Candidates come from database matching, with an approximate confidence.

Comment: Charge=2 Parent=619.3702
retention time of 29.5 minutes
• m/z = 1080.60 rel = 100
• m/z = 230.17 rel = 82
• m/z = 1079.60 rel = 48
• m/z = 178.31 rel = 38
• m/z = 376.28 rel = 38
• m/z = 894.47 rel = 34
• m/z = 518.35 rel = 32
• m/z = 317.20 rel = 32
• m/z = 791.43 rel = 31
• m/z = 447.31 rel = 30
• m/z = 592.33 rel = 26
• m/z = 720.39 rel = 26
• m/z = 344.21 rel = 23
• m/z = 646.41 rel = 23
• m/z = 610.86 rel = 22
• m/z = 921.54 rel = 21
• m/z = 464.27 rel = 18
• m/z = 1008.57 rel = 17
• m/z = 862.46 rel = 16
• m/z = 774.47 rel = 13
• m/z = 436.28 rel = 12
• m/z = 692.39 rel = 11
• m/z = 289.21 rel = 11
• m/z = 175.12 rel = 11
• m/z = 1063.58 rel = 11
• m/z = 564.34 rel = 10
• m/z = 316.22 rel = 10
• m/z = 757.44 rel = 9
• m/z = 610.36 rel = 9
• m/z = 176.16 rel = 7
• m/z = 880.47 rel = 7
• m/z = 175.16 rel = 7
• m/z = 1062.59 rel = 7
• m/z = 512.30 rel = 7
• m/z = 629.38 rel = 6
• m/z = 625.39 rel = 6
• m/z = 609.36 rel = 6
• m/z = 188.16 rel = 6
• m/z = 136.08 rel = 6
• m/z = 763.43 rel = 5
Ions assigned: 230.17 whole tag, 289.21 a1, 317.20 b1, 376.28 y1, 436.28 a2, 447.31 y2, 464.27 b2, 518.35 y3, 564.34 a3, 592.33 b3, 610.36 p-H2O 2+, 610.86 p-NH3 2+, 629.38 y4-NH3, 646.41 y4, 692.39 a4, 720.39 b4, 757.44 y5-NH3, 763.43 a5, 774.47 y5, 791.43 b5, 862.46 b6, 921.54 y6
Putative IDs:
* (tmt)-SFQQAAK(tmt)	confident
PTMs: a TMT 6/10/11-plex tag on the N-terminus and a TMT 6/10/11-plex tag on K7
Calculated monoisotopic mass: 1236.7232 Da
Share of listed intensity explained: 58%
Precursor neutral mass: 1236.726 Da
Order not shown by the fragments: none

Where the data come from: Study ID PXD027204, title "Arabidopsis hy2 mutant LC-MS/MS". Biological source: Arabidopsis thaliana. Digestion protease: trypsin. Acquisition: HCD on Orbitrap Fusion Lumos.